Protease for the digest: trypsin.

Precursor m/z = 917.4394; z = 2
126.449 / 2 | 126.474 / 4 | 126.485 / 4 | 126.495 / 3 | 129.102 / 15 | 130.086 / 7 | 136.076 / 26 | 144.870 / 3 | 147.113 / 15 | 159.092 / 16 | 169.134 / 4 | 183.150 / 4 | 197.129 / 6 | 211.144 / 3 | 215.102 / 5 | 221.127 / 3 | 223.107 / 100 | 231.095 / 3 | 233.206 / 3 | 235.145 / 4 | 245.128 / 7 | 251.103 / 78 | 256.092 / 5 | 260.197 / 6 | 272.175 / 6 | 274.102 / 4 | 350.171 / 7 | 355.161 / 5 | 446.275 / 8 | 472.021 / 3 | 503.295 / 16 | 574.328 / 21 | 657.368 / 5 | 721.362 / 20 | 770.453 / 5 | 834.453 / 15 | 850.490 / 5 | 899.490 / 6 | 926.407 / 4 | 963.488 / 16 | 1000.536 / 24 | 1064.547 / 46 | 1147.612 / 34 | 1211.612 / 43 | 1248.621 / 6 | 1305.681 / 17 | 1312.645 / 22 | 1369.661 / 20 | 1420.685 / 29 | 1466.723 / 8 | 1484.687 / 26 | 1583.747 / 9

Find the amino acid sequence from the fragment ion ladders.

The precursor's neutral mass is 1832.864 Da, given m/z 917.4394 and charge 2+.

y fragments, read from the C-terminus, starting with one water and one proton (19.018):
y1 147.113: +128.095 = K
y2 260.197: +113.084 = L/I
y3 446.275: +186.078 = W
y4 503.295: +57.020 = G
y5 574.328: +71.033 = A
y6 721.362: +147.034 = M(+15.99)
y7 834.453: +113.091 = L/I
y8 963.488: +129.035 = E
y9 1064.547: +101.059 = T
y10 1211.612: +147.065 = F
y11 1312.645: +101.033 = T
y12 1369.661: +57.016 = G
y13 1484.687: +115.026 = D
y14 1583.747: +99.060 = V
Gap from the last y ion to MH+: 250.12 = a gap (could be H + L/I, in either order)

From a start of one proton (1.007), the b ions read from the N-terminal end:
b2 251.103: +250.096 = a gap (could be S + Y, in either order)
b3 350.171: +99.068 = V

These steps get as far as <gap 250.096>VDGTFTELM[Oxidation]AGWLK, leaving the gaps open. L stands for leucine or isoleucine, which have the same mass.

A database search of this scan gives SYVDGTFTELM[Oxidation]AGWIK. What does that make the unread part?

250.096: SY, 250.095 by calculation
The whole peptide comes to 1832.865 Da, against 1832.864 measured.

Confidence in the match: 0.99
Peak identities: 129.102 [y1-H2O], 130.086 [y1-NH3], 136.076 [imm Y], 147.113 [y1], 159.092 [imm W], 215.102 [internal VD], 223.107 [a2], 231.095 [internal TE], 251.103 [b2], 256.092 [internal DGT-H2O], 260.197 [y2], 274.102 [internal DGT], 350.171 [b3], 446.275 [y3], 503.295 [y4], 574.328 [y5], 657.368 [y6-CH4SO], 721.362 [y6], 770.453 [y7-CH4SO], 834.453 [y7], 899.490 [y8-CH4SO], 963.488 [y8], 1000.536 [y9-CH4SO], 1064.547 [y9], 1147.612 [y10-CH4SO], 1211.612 [y10], 1305.681 [y12-CH4SO], 1312.645 [y11], 1369.661 [y12], 1466.723 [y13-H2O], 1484.687 [y13], 1583.747 [y14]